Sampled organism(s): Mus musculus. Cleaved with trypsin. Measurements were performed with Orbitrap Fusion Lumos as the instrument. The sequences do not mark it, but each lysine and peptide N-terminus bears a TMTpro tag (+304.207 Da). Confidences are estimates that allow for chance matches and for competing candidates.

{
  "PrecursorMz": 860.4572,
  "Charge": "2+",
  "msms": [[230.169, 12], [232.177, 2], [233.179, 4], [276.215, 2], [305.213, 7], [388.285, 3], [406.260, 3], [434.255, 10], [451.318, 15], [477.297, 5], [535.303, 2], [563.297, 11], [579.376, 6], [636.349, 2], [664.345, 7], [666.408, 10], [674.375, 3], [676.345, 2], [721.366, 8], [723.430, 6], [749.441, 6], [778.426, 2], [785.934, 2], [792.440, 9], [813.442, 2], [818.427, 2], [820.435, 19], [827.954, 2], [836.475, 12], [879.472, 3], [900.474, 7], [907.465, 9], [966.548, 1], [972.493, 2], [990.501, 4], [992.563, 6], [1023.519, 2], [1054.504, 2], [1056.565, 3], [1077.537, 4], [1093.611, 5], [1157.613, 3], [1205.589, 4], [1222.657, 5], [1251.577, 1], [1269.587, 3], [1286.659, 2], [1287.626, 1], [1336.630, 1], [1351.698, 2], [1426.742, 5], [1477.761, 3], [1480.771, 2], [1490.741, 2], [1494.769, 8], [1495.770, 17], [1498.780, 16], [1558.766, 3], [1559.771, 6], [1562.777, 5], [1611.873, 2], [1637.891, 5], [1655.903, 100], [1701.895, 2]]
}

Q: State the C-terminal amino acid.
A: Lysine, written K.

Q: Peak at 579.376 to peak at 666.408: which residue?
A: The spacing of 87.032 matches serine (S), whose residue mass is 87.032.

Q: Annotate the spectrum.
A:
451.318 y1
579.376 y2
666.408 y3
813.442 y4
900.474 y5
1056.565 y7
1157.613 y8
1286.659 y9
434.255 b1
563.297 b2
664.345 b3
721.366 b4
820.435 b5
907.465 b6
1054.504 b7
1269.587 b9
749.441 y4-CH4SO
836.475 y5-CH4SO
992.563 y7-CH4SO
1093.611 y8-CH4SO
1222.657 y9-CH4SO
990.501 b7-CH4SO
1077.537 b8-CH4SO
1205.589 b9-CH4SO
1251.577 b9-H2O
406.260 a1
535.303 a2
636.349 a3
792.440 a5
879.472 a6
305.213 intact tag

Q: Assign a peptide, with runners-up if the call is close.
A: EETGVSM[Oxidation]SQK
Assignment confidence: 0.99

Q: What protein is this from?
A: Mitochondrial import inner membrane translocase subunit Tim21 (Timm21, Q8CCM6), residues 89 to 98.